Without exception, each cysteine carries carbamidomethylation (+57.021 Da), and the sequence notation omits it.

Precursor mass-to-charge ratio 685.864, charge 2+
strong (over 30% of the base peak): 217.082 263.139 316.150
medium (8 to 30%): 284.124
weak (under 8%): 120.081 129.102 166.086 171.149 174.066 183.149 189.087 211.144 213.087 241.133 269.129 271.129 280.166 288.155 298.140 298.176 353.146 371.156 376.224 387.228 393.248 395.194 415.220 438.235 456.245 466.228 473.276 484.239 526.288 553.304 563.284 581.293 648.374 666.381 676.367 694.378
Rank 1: SEVVPDASLPLPF (confidence 99%)
Modifications: none | Share of listed intensity explained: 79% | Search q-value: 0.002 | Observed mass: 1369.713 Da | Residues the ladder does not order: S1-E2, P5-L9
Fragment annotation: 120.081 is imm F | 166.086 is y1 | 183.149 is int(LP-CO) | 189.087 is a2 | 211.144 is int(LP) | 213.087 is int(PD) | 217.082 is b2 | 263.139 is y2 | 280.166 is int(SLP-H2O) | 284.124 is int(PDA) | 288.155 is a3 | 298.140 is b3-H2O | 298.176 is int(SLP) | 316.150 is b3 | 371.156 is int(PDAS) | 376.224 is y3 | 415.220 is b4 | 473.276 is y4 | 484.239 is int(PDASL) | 581.293 is int(PDASLP)

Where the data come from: Organisms in this study: Spodoptera frugiperda and Trichoplusia ni. Sample details: strain: Sf21; material: cells; extract: tryptic peptides, high pH reversed-phase prefractionated; method: MaxQuant Andromeda peak list, HCD FTMS. Protease used: trypsin. Where isotope peaks gave a fragment's charge, it was converted to its singly charged m/z.